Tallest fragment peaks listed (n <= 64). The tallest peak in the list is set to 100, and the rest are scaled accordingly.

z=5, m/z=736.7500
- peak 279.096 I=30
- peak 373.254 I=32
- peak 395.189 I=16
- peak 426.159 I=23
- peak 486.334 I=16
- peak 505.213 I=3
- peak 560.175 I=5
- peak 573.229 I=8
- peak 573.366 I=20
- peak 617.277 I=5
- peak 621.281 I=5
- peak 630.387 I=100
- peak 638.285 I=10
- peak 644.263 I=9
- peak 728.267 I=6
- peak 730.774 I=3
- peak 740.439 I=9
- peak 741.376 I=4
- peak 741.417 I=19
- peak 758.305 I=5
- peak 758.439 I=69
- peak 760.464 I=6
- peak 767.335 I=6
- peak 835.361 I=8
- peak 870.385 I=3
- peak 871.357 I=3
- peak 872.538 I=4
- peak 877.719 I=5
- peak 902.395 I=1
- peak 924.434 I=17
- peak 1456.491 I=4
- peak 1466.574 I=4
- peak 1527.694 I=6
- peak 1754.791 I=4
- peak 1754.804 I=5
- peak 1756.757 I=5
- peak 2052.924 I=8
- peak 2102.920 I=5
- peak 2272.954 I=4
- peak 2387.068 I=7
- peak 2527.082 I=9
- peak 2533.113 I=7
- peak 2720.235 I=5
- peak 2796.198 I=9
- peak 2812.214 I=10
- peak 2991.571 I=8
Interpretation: YDFFANNEGTLYWHSHDGLQKLDGIQGSIVVR (0.90)
Formula: C167H243N45O50
Calculated monoisotopic mass: 3678.7855 Da
Precursor neutral mass: 3678.714 Da
Order not shown by the fragments: Y1-D2, N7-I25, V30-R32
Peak identities: {"279.096": "b_2", "373.254": "y_3", "426.159": "b_3", "486.334": "y_4", "573.229": "b_4", "573.366": "y_5", "630.387": "y_6", "644.263": "b_5", "740.439": "y_7-H2O", "741.417": "y_7-NH3", "758.305": "b_6", "758.439": "y_7", "871.357": "b_14-NH3++"}

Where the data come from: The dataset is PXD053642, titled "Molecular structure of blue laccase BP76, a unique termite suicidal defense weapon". The sample material stems from Neocapritermes taracua. The study determines the structure of the native blue laccase BP76 that termite workers store externally for suicidal colony defence. A single LC-MS/MS run of digested purified protein was used to characterise the modification product of a K189–C292 crosslink and to confirm suspected sequence mutations. The sample: material: purified blue laccase BP76 protein; extract: LysC and trypsin digest. Cleaved with trypsin. Instrument of acquisition: timsTOF SCP.